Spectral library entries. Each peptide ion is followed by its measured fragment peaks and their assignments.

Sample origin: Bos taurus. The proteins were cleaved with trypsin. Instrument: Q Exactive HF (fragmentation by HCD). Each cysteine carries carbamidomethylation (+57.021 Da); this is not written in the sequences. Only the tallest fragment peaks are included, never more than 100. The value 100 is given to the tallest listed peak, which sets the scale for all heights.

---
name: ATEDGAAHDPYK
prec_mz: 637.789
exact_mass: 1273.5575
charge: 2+
mz: [110.071,127.086,129.103,130.086,145.096,147.113,150.363,155.081,173.092,175.119,185.093,195.113,203.104,227.479,233.131,239.115,240.101,246.183,249.098,253.095,257.162,258.145,261.126,267.110,269.393,272.174,284.123,310.175,324.128,343.874,346.122,407.228,447.198,452.191,487.721,522.255,533.750,542.740,551.741,567.216,602.276,616.258,620.257,628.783,629.297,629.785,678.241,696.259,700.336,701.351,730.353,801.394,804.435,818.332,828.388,858.408,868.351,973.428,974.445,1005.467,1018.495,1030.407,1047.481,1084.475,1102.481]
intensity: [46,10,39,14,30,44,8,39,55,48,9,11,15,11,11,9,10,18,11,11,12,9,12,22,8,13,12,26,21,9,10,100,9,30,11,15,11,18,16,28,18,9,10,12,30,25,21,22,30,12,45,17,11,14,12,48,29,58,27,21,12,17,16,17,39]
ion: ["immonium H",null,"y1-H2O","y1-NH3","a2","y1",null,"b2-H2O","b2",null,null,null,null,null,null,null,null,null,null,"internal-HD",null,null,null,null,null,null,"b3-H2O","y2","internal-AHD",null,"internal-TED","y3",null,null,null,"y4",null,"y10-H2O^2","y10^2",null,"y11^2","b7",null,"p-H2O^2",null,null,null,null,null,null,"y6","y7",null,null,null,"y8","b9","y9",null,null,null,null,null,"y10-H2O","y10"]
Confidence: 99%

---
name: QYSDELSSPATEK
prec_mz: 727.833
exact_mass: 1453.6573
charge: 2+
mz: [110.071,129.102,136.076,143.118,147.113,169.097,171.075,173.092,175.119,202.086,203.066,216.098,219.112,219.149,245.077,246.124,247.107,252.135,258.145,261.159,264.134,270.146,272.123,274.121,274.188,275.102,276.156,292.129,312.154,314.098,318.122,332.108,361.147,362.135,377.202,379.156,381.175,399.186,413.145,429.248,431.152,445.190,448.238,449.163,450.164,459.150,476.177,477.161,510.265,526.237,527.274,532.322,544.251,545.292,555.235,572.245,588.193,605.213,606.202,614.307,619.836,632.323,663.357,668.305,701.347,709.358,709.838,710.323,718.384,718.847,719.353,719.865,775.478,805.357,832.439,847.368,874.361,882.468,887.455,892.378,911.370,943.473,960.453,961.479,1017.583,1018.585,1019.537,1020.522,1024.446,1060.461,1076.508,1120.494,1145.521,1163.539,1180.517,1181.489,1184.474,1238.660,1325.693,1326.608]
intensity: [19,7,13,5,11,5,5,9,26,4,10,5,5,5,14,22,40,5,10,4,48,6,7,14,41,15,9,12,4,5,8,15,4,8,17,4,5,10,5,5,4,4,4,6,7,12,14,20,4,5,6,12,12,62,4,9,5,6,10,5,7,29,8,4,7,5,9,22,23,61,100,5,4,5,35,4,6,53,4,9,5,5,4,19,5,10,8,4,4,5,17,5,5,50,5,5,5,7,4,8]
ion: [null,"y1-H2O","immonium Y",null,"y1","internal-PA",null,"internal-AT",null,null,"internal-SD",null,null,null,"internal-DE",null,null,"internal-PAT-H2O","y2-H2O",null,"a2","internal-PAT","internal-SSP","b2-H2O",null,"b2-NH3","y2","b2",null,"internal-SDE-H2O",null,"internal-SDE","b3-H2O","b3-NH3","y3","b3",null,"internal-PATE",null,null,null,"internal-SDEL","y4",null,null,null,"b4-H2O","b4-NH3",null,null,"y5-H2O",null,null,"y5",null,null,null,"b5-H2O","b5-NH3","y6-H2O",null,"y6",null,null,"y7-H2O",null,null,null,null,null,"y7",null,null,null,"y8",null,null,null,null,null,null,"y9-H2O",null,"y9",null,null,null,null,null,"b10-H2O","y10",null,"y11-H2O","y11",null,null,null,null,null,"y12"]
Confidence: 99%